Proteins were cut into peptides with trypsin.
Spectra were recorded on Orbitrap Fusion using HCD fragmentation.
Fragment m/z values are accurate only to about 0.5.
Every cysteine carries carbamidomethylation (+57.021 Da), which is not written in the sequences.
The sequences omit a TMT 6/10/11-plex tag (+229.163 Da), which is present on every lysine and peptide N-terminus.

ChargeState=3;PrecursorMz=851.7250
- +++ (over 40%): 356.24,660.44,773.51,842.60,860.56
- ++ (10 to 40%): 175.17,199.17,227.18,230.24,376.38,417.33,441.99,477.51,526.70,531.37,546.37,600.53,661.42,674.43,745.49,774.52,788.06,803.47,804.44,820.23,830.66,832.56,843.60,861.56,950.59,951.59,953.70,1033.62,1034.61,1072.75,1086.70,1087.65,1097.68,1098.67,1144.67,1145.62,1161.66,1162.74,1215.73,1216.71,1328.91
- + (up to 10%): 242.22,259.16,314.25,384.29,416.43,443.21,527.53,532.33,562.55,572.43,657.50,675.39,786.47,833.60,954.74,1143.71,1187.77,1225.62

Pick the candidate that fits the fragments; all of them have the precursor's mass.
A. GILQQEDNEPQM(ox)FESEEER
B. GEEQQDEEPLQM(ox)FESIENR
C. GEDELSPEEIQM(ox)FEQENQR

C, which is GEDELSPEEIQM(ox)FEQENQR. Matches (b and y ions) = 4 for A, 3 for B and 16 for C.

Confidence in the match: very strong, 99%
Marked peaks:
- y1, 175.17
- y3, 417.33
- y4, 546.37
- y5, 674.43
- y6, 803.47
- y7, 950.59
- y8, 1097.68
- y9, 1225.62
- b2, 416.43
- b3, 531.37
- b4, 660.44
- b5, 773.51
- b6, 860.56
- b8, 1086.70
- b9, 1215.73
- y5-NH3, 657.50
- y6-NH3, 786.47
- b6-H2O, 842.60
- a5, 745.49
- a6, 832.56
- b3 M+1, 532.33
- b4 M+1, 661.42
- y5 M+1, 675.39
- b5 M+1, 774.52
- y6 M+1, 804.44
- b6-H2O M+1, 843.60
- b6 M+1, 861.56
- y7 M+1, 951.59
- b8 M+1, 1087.65
- b9 M+1, 1216.71